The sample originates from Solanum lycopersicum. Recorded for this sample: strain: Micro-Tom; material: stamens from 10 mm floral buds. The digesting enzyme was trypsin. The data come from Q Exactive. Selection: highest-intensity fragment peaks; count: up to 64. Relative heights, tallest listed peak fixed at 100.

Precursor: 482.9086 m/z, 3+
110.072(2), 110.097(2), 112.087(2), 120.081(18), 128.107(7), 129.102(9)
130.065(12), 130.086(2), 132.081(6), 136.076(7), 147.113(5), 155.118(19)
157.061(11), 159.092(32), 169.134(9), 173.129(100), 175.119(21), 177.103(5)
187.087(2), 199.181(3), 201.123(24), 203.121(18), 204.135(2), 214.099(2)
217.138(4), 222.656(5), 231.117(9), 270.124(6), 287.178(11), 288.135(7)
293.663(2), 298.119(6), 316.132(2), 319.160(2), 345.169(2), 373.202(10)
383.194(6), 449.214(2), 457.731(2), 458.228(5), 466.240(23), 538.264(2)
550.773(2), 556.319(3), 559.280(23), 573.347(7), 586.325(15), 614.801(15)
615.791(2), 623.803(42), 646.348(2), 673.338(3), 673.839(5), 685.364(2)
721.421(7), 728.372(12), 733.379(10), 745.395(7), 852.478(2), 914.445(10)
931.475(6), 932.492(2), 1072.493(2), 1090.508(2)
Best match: TVEWWGDEIRR
Assignment confidence: confident, 99%
Elemental formula: C65H95N19O19 | Theoretical neutral mass: 1445.7052 Da | Mass error: -0.8 ppm | Matched intensity: 59% | Bond coverage: 8 of 10 | Precursor neutral mass: 1445.704 Da | Residues whose order the peaks leave open: G6-D7, I9-R10
Peak annotations:
immonium R-17: 112.087
immonium W: 159.092
a2: 173.129
y1: 175.119
b2: 201.123
y3^2+: 222.656
y4^2+: 287.178
y6^2+: 373.202
y7-17^2+: 457.731
y7^2+: 466.240
y8-17^2+: 550.773
y4-17: 556.319
y8^2+: 559.280
y4: 573.347
y9-18^2+: 614.801
y9^2+: 623.803
y10^2+: 673.338
y6-17: 728.372
y6: 745.395
y7-17: 914.445
y7: 931.475